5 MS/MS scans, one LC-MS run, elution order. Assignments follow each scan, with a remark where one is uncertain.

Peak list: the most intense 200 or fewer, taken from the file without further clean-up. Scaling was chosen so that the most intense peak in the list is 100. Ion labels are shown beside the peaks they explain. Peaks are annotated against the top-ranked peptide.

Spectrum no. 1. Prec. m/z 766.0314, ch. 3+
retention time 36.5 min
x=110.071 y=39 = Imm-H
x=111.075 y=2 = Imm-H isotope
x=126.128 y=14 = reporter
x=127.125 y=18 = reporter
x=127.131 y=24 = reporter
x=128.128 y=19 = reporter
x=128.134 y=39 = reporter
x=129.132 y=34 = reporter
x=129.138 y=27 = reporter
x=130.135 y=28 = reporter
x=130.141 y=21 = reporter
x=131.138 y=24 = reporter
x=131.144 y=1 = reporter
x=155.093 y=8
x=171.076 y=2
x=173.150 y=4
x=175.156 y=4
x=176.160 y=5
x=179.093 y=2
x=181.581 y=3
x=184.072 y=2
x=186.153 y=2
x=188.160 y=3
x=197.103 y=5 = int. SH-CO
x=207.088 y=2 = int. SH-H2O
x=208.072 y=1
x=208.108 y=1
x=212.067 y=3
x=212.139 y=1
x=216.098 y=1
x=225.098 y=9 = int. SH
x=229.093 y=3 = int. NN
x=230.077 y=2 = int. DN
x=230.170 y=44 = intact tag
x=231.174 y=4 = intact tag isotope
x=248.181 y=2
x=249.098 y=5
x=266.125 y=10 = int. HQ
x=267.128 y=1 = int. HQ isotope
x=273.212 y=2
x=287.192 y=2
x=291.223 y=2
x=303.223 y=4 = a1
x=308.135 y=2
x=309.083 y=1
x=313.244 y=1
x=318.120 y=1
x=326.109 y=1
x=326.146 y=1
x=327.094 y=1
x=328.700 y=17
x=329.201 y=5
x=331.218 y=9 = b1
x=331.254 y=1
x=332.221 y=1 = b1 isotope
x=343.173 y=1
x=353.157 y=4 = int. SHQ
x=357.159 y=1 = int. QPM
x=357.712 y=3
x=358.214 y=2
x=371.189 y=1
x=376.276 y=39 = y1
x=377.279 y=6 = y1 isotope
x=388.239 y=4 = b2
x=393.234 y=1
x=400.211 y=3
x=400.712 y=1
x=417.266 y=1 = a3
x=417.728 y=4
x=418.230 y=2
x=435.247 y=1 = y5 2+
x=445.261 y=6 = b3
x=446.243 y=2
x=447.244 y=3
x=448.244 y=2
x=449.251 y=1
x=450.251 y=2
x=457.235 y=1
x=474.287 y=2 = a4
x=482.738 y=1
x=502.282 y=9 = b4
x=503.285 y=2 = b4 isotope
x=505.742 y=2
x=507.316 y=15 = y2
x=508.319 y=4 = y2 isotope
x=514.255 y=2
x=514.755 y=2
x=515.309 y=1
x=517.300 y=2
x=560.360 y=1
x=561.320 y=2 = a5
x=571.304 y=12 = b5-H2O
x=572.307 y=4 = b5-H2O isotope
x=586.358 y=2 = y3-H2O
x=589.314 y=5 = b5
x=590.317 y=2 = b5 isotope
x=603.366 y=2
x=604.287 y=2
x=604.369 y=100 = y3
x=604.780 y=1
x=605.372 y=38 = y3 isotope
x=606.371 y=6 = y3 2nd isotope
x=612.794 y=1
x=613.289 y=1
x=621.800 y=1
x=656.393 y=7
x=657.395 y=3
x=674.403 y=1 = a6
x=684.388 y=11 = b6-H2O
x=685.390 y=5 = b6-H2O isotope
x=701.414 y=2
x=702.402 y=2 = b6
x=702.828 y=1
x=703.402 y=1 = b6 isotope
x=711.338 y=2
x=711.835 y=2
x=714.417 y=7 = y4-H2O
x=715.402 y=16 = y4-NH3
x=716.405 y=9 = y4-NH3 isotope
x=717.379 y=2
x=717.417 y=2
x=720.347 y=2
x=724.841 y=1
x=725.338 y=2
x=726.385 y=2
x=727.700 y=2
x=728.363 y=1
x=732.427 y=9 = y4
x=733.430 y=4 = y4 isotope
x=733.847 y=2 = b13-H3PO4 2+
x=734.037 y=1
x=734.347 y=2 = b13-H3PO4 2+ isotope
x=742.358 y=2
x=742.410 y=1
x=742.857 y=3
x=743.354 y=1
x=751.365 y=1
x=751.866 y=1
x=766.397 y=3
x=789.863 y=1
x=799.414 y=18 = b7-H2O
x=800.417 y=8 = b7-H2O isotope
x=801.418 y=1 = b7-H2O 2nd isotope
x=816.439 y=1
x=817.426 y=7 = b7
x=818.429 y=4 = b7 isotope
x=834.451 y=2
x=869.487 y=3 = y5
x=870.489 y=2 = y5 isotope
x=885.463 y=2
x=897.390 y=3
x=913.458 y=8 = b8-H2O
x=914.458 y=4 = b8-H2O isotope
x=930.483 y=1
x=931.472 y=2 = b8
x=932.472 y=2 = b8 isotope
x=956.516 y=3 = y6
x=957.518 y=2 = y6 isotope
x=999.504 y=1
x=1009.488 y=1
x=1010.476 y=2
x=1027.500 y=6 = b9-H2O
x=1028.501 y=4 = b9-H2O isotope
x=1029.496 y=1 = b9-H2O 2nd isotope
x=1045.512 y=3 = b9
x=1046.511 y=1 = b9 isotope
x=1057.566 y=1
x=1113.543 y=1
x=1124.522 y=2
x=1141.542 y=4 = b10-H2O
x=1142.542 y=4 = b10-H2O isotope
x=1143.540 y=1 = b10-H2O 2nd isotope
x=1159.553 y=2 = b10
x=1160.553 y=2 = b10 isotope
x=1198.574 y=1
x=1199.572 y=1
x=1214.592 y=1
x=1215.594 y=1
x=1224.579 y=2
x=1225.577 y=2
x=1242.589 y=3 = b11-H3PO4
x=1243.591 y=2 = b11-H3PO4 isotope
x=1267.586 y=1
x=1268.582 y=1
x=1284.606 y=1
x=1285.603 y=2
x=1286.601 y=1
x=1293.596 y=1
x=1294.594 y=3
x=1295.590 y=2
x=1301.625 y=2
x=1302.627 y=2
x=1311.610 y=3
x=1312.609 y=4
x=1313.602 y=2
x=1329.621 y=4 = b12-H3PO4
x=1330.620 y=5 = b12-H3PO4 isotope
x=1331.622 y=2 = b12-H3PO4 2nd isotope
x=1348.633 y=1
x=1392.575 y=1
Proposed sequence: (+229.16)-TGGGSLDNNNT(+79.97)SHQPMK(+229.16)
Confidence: 0.90
Next best: (+229.16)-TGGGS(+79.97)LDNNNTSHQPMK(+229.16) (prob. 0.05)
Calculated mass: 2295.0721 Da; Explained intensity: 78%; Source protein: Chromodomain-helicase-DNA-binding protein 1 homolog, putative (PF3D7_1023900, Q8IJG6)

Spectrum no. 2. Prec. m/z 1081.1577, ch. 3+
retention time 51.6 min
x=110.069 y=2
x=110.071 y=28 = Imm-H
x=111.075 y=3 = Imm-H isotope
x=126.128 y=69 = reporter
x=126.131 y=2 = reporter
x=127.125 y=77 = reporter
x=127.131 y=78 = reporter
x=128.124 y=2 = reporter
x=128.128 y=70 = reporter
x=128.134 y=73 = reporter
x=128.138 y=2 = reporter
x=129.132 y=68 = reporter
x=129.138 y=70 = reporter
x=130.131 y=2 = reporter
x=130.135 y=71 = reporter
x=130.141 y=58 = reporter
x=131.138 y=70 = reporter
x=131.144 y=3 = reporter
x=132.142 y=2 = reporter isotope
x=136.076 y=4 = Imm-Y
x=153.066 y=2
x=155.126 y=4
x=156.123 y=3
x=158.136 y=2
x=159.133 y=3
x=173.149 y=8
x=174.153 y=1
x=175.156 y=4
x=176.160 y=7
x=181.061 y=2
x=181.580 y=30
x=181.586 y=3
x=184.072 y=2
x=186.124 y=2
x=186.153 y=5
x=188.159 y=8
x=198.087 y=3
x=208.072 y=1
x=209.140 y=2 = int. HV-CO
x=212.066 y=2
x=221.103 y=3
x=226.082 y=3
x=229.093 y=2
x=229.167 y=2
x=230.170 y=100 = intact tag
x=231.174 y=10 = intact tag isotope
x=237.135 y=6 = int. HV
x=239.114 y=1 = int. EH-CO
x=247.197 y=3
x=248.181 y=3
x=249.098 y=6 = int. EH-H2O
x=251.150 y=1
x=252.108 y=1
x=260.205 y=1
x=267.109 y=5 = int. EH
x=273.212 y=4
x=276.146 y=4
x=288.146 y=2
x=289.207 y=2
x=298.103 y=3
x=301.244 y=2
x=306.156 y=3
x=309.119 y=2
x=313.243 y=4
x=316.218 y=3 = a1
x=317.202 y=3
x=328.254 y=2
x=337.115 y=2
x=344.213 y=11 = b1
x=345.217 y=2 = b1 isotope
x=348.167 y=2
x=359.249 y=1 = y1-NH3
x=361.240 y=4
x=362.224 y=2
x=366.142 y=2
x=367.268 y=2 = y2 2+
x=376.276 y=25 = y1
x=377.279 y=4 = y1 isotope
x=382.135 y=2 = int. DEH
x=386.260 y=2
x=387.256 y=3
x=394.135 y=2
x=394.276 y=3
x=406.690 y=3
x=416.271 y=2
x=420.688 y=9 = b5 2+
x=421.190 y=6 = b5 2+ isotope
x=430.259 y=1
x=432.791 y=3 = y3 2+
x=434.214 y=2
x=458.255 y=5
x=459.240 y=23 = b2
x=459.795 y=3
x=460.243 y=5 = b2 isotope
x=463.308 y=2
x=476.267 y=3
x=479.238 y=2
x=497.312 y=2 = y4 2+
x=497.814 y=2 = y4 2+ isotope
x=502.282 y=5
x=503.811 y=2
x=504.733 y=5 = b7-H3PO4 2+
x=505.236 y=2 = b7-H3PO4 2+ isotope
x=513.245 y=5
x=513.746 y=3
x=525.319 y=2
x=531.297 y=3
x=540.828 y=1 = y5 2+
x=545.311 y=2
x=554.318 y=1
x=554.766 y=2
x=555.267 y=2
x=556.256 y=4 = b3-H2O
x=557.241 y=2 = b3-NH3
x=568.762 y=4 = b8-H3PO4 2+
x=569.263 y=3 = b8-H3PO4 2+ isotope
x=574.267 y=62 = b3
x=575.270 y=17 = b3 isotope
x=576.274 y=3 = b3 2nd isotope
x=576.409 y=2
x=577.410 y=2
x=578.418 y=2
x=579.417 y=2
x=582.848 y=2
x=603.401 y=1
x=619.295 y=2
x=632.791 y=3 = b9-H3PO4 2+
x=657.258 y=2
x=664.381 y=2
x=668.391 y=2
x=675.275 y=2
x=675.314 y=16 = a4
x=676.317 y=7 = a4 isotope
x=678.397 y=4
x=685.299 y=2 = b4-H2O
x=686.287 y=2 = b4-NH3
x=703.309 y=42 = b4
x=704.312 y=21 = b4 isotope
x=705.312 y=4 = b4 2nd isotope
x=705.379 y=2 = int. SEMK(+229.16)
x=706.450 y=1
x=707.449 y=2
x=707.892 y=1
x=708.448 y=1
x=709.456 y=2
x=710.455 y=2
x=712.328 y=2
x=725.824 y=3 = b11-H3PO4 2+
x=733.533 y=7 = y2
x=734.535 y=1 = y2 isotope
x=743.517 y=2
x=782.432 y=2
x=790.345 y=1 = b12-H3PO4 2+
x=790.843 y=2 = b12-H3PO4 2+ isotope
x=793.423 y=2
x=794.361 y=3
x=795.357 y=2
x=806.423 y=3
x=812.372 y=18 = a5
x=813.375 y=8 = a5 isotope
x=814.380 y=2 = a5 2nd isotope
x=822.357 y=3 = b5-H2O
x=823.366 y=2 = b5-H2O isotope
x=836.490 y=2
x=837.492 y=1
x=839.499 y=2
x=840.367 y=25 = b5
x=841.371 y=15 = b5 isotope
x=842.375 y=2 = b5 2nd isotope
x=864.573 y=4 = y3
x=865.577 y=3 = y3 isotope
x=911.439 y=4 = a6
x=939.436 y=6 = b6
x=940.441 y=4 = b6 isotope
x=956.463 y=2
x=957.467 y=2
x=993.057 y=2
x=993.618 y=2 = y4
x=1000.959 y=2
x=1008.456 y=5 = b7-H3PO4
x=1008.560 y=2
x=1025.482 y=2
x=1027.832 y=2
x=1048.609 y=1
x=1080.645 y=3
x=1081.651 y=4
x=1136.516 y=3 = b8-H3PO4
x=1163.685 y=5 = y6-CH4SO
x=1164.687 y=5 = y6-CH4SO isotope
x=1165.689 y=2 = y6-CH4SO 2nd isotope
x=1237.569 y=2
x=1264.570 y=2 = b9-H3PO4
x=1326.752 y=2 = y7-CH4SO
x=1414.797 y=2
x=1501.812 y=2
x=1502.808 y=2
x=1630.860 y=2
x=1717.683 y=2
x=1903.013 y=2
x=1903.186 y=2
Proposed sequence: (+229.16)-NDDEHVS(+79.97)QQGEESSYM(+15.99)SEMK(+229.16)K(+229.16)
Confidence: 0.99
Next best: -
Calculated mass: 3240.4561 Da; Explained intensity: 81%; Source protein: Uncharacterized protein (PF3D7_1028600, Q8IJB8)

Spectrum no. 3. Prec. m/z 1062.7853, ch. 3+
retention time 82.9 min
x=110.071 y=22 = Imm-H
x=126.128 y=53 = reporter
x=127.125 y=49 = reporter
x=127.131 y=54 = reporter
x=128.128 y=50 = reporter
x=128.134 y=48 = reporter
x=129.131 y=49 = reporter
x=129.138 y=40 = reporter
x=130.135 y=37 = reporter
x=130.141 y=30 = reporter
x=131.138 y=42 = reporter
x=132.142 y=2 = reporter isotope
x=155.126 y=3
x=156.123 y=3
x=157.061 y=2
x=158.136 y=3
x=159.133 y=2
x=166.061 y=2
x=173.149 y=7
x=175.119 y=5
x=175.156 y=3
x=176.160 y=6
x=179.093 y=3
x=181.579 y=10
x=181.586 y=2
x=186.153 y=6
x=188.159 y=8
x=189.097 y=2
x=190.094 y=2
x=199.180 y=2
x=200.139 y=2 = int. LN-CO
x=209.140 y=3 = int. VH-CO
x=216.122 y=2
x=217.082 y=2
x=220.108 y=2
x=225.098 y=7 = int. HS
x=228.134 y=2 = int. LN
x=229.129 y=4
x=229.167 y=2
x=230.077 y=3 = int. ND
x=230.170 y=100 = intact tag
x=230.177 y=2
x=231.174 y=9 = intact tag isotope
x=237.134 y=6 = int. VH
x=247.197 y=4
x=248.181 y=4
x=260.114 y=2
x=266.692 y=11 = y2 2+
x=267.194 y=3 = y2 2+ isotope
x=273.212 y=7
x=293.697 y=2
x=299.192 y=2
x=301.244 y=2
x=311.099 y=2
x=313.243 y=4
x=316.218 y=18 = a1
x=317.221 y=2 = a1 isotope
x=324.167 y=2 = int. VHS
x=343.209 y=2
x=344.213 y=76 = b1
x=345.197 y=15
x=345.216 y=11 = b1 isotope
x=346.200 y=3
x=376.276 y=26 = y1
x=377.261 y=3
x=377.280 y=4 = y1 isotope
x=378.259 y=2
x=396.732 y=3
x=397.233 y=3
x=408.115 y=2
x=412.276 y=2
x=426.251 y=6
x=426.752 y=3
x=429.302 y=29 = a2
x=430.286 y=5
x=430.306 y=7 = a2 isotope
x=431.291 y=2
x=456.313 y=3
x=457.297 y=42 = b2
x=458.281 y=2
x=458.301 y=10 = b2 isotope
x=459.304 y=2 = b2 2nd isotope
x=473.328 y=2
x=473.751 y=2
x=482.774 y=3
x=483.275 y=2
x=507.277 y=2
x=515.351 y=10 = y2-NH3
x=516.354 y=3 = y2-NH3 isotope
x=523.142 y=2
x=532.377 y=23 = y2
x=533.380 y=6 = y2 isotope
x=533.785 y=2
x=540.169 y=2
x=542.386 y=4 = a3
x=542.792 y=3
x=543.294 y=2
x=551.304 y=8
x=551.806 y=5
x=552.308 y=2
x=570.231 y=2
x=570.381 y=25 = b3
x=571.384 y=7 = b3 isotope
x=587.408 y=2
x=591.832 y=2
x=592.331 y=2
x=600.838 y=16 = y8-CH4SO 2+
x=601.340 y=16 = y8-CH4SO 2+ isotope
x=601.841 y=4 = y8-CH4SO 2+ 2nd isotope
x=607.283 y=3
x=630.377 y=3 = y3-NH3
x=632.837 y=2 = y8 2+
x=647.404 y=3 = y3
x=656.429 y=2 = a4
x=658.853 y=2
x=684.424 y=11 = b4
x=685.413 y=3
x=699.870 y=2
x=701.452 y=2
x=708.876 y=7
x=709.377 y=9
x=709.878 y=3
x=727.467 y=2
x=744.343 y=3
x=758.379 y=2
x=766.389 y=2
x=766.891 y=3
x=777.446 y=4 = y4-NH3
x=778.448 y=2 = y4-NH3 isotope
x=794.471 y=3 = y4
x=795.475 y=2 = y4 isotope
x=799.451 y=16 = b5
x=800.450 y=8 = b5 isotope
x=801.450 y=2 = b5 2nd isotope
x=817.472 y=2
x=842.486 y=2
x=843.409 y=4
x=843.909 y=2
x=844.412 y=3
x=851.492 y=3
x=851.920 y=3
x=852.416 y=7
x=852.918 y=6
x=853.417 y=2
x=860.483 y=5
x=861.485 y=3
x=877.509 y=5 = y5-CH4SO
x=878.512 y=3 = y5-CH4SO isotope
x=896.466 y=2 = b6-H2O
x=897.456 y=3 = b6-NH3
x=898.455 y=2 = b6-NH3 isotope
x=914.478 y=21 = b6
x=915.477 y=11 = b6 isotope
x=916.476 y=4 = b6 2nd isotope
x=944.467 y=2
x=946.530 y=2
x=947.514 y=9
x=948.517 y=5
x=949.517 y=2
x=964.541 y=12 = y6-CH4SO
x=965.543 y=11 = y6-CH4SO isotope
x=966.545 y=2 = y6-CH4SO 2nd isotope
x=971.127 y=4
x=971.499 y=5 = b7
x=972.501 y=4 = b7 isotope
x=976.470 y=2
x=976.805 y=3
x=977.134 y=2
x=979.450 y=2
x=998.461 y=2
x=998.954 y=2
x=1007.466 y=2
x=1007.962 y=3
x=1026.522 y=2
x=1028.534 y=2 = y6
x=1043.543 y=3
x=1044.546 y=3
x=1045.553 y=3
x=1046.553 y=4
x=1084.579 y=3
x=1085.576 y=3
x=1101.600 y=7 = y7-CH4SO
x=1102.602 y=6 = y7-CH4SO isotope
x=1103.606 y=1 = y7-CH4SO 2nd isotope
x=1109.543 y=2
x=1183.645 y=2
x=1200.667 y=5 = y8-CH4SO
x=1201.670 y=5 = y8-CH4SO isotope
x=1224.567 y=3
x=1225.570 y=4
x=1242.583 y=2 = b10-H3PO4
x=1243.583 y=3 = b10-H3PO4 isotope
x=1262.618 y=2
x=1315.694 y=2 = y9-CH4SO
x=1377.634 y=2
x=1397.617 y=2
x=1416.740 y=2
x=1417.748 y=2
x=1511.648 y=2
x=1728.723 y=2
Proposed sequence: (+229.16)-NILNDDGSS(+79.97)DGNDT(+79.97)DVHSM(+15.99)FDRK(+229.16)
Confidence: 0.40
Next best: (+229.16)-NILNDDGS(+79.97)SDGNDT(+79.97)DVHSM(+15.99)FDRK(+229.16) (prob. 0.35); (+229.16)-NILNDDGS(+79.97)S(+79.97)DGNDTDVHSM(+15.99)FDRK(+229.16) (prob. 0.25)
Source protein: cAMP-dependent protein kinase regulatory subunit (PF3D7_1223100, Q7KQK0)

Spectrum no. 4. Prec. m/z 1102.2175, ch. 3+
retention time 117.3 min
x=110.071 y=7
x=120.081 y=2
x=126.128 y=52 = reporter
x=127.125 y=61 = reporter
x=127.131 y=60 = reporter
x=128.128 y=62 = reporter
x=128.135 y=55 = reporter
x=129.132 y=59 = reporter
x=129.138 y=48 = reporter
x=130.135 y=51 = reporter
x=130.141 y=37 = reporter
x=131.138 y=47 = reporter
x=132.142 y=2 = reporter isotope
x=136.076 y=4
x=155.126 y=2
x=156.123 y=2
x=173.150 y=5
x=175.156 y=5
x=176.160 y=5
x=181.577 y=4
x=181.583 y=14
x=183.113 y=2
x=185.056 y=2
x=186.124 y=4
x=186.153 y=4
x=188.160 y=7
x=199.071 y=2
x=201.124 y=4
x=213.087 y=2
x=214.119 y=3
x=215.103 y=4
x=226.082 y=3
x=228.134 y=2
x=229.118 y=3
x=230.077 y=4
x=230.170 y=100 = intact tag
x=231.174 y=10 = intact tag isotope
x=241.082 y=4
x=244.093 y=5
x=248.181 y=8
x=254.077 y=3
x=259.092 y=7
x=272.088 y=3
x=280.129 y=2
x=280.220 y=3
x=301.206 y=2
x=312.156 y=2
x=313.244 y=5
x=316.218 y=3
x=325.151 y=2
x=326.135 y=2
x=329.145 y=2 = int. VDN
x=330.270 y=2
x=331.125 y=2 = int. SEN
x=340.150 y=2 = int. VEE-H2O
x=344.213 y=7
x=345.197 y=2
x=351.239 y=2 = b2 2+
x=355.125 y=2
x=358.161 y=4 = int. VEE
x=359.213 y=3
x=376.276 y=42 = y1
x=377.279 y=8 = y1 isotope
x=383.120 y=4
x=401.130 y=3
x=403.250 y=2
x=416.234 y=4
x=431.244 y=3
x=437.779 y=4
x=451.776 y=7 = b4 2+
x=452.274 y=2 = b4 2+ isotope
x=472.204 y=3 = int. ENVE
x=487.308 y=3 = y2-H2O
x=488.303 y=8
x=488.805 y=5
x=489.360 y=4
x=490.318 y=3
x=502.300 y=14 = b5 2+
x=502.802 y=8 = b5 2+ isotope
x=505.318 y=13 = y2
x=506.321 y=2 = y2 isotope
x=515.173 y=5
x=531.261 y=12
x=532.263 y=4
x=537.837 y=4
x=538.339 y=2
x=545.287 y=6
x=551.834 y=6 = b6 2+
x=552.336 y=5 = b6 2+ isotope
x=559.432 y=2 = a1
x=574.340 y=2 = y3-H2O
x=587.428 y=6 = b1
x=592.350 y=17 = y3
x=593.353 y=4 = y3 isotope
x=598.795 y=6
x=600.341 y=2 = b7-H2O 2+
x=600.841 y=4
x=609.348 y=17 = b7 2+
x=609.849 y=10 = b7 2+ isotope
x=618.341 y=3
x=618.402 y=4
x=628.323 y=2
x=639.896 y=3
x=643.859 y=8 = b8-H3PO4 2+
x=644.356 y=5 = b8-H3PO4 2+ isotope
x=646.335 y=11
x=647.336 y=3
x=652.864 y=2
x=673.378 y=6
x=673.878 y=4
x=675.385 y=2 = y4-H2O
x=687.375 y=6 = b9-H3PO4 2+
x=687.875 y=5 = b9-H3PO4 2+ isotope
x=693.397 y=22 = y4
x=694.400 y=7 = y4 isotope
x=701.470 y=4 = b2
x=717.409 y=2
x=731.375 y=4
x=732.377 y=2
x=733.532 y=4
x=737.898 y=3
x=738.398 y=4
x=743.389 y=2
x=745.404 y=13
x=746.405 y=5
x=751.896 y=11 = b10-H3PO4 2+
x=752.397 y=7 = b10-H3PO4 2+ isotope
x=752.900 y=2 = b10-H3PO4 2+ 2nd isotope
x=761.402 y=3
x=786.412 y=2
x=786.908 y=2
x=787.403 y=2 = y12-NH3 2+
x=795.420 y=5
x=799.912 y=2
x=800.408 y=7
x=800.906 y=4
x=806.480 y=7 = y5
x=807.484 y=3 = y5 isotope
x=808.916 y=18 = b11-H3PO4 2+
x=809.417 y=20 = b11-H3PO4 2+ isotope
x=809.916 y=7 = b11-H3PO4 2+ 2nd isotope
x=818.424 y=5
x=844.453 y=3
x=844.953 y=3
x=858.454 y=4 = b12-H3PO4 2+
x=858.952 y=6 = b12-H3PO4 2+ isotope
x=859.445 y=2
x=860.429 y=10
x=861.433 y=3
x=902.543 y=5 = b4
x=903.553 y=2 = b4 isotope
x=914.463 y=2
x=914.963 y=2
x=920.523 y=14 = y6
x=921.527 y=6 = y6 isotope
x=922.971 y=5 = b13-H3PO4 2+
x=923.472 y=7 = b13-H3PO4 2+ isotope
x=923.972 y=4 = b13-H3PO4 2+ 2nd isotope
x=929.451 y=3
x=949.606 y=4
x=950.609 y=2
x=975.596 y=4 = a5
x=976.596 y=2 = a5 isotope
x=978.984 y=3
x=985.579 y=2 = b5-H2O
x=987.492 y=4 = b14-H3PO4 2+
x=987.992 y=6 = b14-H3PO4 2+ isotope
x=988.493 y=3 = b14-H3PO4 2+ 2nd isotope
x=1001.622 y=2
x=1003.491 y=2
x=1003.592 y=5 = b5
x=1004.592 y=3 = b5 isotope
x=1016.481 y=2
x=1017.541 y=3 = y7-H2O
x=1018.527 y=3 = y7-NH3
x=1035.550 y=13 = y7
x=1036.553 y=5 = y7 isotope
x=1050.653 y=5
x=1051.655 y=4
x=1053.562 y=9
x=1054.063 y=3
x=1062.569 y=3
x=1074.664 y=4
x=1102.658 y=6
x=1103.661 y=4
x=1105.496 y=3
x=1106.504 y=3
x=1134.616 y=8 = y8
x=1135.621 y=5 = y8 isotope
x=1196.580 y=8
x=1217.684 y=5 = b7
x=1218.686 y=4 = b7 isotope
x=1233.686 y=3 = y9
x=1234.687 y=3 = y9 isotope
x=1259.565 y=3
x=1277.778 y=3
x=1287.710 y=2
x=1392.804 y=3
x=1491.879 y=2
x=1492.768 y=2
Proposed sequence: (+229.16)-K(+229.16)NSNTVDS(+79.97)SENVEEVVDNLTSEK(+229.16)
Confidence: 0.85
Next best: (+229.16)-K(+229.16)NSNTVDSS(+79.97)ENVEEVVDNLTSEK(+229.16) (prob. 0.10)
Calculated mass: 3303.6328 Da; Explained intensity: 70%; Source protein: KS1 protein (PF3D7_1441100, Q8IL59)

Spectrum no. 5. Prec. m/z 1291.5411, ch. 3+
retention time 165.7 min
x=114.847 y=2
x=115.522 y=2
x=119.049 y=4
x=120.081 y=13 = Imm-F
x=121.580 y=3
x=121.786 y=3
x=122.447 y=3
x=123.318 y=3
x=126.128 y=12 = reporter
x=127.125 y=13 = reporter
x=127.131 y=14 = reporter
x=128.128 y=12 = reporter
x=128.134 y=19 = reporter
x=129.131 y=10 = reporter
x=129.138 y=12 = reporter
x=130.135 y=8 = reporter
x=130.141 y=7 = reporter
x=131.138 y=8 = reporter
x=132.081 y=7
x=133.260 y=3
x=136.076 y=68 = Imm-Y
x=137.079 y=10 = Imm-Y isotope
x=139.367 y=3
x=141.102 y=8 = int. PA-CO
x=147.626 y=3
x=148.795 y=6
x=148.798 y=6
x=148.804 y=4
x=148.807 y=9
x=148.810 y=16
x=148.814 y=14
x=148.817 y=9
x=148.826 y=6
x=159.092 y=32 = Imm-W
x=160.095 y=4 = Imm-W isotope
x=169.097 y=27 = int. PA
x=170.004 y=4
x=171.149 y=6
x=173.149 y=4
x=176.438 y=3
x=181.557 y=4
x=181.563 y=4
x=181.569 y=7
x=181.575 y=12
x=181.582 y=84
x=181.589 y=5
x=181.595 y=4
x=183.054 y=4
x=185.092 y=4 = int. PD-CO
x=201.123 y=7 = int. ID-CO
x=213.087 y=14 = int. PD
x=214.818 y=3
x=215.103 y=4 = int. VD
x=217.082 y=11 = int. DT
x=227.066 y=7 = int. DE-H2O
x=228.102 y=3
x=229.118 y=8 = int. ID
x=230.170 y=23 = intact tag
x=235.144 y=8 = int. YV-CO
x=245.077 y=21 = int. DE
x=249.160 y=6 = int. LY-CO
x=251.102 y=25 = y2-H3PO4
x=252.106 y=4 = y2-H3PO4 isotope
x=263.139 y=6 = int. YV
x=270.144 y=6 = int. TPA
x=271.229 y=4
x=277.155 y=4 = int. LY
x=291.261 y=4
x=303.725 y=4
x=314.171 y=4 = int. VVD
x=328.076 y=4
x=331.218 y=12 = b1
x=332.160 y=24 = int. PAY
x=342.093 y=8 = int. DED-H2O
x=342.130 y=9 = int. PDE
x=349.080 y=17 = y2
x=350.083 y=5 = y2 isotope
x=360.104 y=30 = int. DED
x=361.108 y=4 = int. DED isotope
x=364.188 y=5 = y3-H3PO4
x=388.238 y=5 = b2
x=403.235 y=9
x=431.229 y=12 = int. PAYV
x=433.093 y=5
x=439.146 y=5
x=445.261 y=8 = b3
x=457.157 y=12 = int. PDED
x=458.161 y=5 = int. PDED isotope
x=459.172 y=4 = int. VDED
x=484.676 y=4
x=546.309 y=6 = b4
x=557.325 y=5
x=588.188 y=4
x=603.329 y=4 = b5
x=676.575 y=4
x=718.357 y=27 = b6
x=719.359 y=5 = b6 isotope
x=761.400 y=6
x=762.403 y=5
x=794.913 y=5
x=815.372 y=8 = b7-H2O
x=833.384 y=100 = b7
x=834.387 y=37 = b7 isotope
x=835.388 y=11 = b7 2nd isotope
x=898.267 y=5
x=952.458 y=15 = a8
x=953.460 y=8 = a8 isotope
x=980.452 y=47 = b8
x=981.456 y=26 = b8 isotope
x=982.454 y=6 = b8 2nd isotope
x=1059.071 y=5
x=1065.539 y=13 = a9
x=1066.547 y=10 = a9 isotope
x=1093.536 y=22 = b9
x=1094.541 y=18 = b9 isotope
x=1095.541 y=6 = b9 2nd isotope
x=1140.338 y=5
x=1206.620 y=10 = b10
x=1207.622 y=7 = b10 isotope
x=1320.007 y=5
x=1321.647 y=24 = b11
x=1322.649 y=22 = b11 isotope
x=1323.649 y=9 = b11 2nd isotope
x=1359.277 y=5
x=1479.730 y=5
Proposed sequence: (+229.16)-TGGTGDDFIIDWPDEDNNDDTPAYVVDEDLYS(+79.97)
Confidence: 0.65
Next best: (+229.16)-TGGTGDDFIIDWPDEDNNDDT(+79.97)PAYVVDEDLYS (prob. 0.25)
Source protein: Cell division cycle protein 48 homologue, putative (PF3D7_0619400, C6KT34)

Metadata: The sample material stems from Plasmodium falciparum 3D7. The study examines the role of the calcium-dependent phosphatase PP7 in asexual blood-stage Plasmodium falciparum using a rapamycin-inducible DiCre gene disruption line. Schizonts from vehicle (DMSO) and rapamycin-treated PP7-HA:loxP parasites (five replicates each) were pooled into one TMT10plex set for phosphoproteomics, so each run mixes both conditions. Sample conditions: strain: 3D7 DiCre PP7-HA:loxP; material: schizonts (saponin-lysed parasite pellet); medium: RPMI 1640 with Albumax II in human erythrocytes; extract: SMOAC phosphopeptide enrichment, basic reversed-phase fractionation; tmt channels: vehicle (DMSO) vs rapamycin-induced PP7 disruption, 5 each; fraction: fraction 4. The digest was prepared with trypsin. Tandem mass spectra were obtained on Orbitrap Eclipse by means of HCD fragmentation.